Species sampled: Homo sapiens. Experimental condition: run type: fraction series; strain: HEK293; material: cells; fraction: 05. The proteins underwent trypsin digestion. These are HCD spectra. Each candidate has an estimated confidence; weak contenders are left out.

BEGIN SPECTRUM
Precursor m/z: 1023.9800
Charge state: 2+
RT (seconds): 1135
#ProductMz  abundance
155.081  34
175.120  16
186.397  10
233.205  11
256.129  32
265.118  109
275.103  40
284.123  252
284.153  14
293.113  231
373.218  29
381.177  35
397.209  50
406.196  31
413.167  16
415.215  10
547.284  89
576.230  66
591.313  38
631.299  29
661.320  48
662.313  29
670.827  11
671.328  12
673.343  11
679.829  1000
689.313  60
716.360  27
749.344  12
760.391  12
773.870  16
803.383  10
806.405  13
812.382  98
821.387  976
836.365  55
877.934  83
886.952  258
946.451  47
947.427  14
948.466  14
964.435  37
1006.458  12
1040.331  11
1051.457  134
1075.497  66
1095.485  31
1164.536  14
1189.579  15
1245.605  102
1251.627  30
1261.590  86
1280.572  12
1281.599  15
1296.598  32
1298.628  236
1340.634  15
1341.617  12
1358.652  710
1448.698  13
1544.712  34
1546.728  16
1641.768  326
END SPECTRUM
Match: EYIPGQ(+0.98)PPLSQSSDSSPTR
ID confidence: firm
Calculated monoisotopic mass: 2045.9542 Da | Error: -4.3 ppm | Intensity explained: 84% | Bond coverage: 14 of 18 | From protein: Bifunctional glutamate/proline--tRNA ligase (EPRS1, P07814) | Species: Homo sapiens
What each peak is:
155.081,int PG
175.120,y1
265.118,a2
275.103,b2-H2O
284.123,int PGQ(+0.98)
293.113,b2
373.218,y3
381.177,int PGQ(+0.98)P
397.209,int IPGQ(+0.98)
406.196,b3
547.284,y5
591.313,int PGQ(+0.98)PPL
631.299,y12++
661.320,a6
662.313,y6
670.827,y13-H2O++
671.328,y13-NH3++
679.829,y13++
689.313,b6
749.344,y7
812.382,y16-H2O++
821.387,y16++
836.365,y8
877.934,y17++
964.435,y9
1051.457,y10
1164.536,y11
1261.590,y12
1281.599,b12-NH3
1298.628,b12
1340.634,y13-H2O
1341.617,y13-NH3
1358.652,y13
1544.712,y15
1641.768,y16